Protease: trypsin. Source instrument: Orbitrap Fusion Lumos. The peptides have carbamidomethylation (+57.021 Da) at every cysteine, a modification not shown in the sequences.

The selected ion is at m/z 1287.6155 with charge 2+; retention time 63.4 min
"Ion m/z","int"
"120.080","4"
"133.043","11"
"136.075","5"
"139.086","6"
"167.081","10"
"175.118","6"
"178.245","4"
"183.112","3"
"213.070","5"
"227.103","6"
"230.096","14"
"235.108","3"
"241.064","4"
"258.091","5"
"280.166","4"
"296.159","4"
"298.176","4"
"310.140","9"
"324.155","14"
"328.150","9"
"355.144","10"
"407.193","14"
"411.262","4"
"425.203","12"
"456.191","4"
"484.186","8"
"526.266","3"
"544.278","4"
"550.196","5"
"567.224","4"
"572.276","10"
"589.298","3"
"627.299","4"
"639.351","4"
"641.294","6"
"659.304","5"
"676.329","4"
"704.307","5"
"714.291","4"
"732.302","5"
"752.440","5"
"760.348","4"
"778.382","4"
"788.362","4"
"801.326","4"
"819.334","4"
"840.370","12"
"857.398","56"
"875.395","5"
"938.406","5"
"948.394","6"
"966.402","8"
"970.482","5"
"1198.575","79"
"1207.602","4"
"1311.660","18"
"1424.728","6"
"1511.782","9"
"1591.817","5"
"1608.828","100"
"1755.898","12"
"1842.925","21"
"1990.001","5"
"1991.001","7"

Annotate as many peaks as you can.
175.118: y(1) +R
760.348: y(6)
857.398: y(7) +P
970.482: y(8) +I
1198.575: y(10) +PM
1311.660: y(11) +L
1511.782: y(13) +SL
1608.828: y(14) +P
1755.898: y(15) +F
1842.925: y(16) +S
1990.001: y(17) +F
1207.602: y(21)^2
258.091: b(2) +CP
355.144: b(3) +P
484.186: b(4) +E
732.302: b(6) +TF
819.334: b(7) +S
966.402: b(8) +F
840.370: y(7)-NH3
567.224: b(5)-H2O
714.291: b(6)-H2O
801.326: b(7)-H2O
948.394: b(8)-H2O
133.043: a(1)
230.096: a(2)
456.191: a(4)
704.307: a(6)
938.406: a(8)
227.103: int. PE
235.108: int. FS
280.166: int. PSL-H2O
298.176: int. PSL
310.140: int. PET-H2O
324.155: int. PPE
328.150: int. PET
411.262: int. PSLL
425.203: int. PPET
572.276: int. PPETF
627.299: int. PMIPGM
639.351: int. PSLLPM
659.304: int. PPETFS
120.080: imm. F
136.075: imm. Y
1991.001: y(17) M+1

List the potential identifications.
1. CPPETFSFPSLLPMIPGMYAYR	0.99

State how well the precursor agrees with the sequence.
Theoretical m/z = 1287.6151, thus error = +0.3 ppm.

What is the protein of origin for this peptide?
Threonine/serine exporter (CTI18_02660, A0A2G8I9Y0), residues 83 to 104 (not unique: other genes encoding it, 5).